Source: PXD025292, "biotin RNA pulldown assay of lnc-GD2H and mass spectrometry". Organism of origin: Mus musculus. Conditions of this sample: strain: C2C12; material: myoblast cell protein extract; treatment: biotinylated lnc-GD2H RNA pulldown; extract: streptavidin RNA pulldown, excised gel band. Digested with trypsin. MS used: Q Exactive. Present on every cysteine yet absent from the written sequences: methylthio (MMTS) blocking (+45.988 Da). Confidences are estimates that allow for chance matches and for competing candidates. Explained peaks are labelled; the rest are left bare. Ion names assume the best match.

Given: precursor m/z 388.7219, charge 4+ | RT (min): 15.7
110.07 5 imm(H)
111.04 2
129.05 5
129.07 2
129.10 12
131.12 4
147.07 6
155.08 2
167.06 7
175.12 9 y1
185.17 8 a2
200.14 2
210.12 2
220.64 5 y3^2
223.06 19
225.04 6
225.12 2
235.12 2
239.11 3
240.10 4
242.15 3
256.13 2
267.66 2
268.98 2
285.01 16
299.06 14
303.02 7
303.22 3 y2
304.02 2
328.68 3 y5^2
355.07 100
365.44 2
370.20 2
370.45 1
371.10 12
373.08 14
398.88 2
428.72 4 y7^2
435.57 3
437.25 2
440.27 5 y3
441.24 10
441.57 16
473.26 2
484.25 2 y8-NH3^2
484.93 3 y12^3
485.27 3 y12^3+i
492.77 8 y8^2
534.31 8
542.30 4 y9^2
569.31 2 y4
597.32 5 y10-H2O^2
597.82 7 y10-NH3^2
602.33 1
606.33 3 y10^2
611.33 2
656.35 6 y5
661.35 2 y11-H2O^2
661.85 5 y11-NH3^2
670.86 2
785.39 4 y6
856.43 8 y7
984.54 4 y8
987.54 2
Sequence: VLQQVKAESEHKR - 0.99
Modified residues: none; Elemental formula: C66H114N22O21; Theoretical neutral mass: 1550.8529 Da; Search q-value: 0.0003; Taxon: Mus musculus